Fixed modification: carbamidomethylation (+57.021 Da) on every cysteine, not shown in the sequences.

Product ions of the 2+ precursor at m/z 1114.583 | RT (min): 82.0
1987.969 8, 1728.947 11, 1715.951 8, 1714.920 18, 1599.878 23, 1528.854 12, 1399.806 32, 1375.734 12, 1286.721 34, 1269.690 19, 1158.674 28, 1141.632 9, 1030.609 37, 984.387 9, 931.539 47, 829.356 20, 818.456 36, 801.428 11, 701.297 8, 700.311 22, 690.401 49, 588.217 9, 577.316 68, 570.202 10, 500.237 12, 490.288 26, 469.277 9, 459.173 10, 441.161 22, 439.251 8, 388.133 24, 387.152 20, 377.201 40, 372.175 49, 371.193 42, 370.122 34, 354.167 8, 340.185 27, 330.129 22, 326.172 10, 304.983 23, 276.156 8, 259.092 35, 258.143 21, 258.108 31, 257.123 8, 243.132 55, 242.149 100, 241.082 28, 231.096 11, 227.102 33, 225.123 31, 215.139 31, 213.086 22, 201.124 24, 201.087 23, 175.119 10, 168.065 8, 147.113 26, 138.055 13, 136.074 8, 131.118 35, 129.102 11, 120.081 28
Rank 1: LQEEEAELQQVLQLSLTEK (99%)
Modified residues: none | Monoisotopic mass: 2227.1584 Da | Matched intensity: 77% | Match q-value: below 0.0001 | From protein: Ankyrin repeat domain-containing protein 13A (Ankrd13a, Q80UP5) | Position in protein: 570-588 | Species: Mus musculus | Residues the ladder does not order: L1-Q2
Fragment matches:
- 129.102: y1-H2O
- 147.113: y1
- 201.087: internal EA
- 201.124: internal LS
- 213.086: internal TE-H2O
- 215.139: internal LT
- 225.123: b2-NH3
- 231.096: internal TE
- 241.082: internal EE-H2O
- 242.149: b2
- 243.132: internal EL
- 257.123: internal QQ
- 258.108: internal QE
- 258.143: y2-H2O
- 259.092: internal EE
- 276.156: y2
- 330.129: internal EEA
- 354.167: b3-NH3
- 370.122: internal EEE-H2O
- 371.193: b3
- 377.201: y3
- 387.152: internal QEE
- 388.133: internal EEE
- 459.173: internal EEEA
- 469.277: internal LQQV
- 490.288: y4
- 500.237: b4
- 577.316: y5
- 690.401: y6
- 700.311: b6
- 801.428: y7-NH3
- 818.456: y7
- 829.356: b7
- 931.539: y8
- 1030.609: y9
- 1141.632: y10-NH3
- 1158.674: y10
- 1269.690: y11-NH3
- 1286.721: y11
- 1399.806: y12
- 1528.854: y13
- 1599.878: y14
- 1728.947: y15

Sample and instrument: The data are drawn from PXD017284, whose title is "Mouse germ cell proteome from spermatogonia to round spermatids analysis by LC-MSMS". Sample organism: Mus musculus. Sample conditions: material: male germ cells; fraction: fraction 1. The peptides come from proteins digested with trypsin. Instrument: Q Exactive HF (fragmentation by HCD).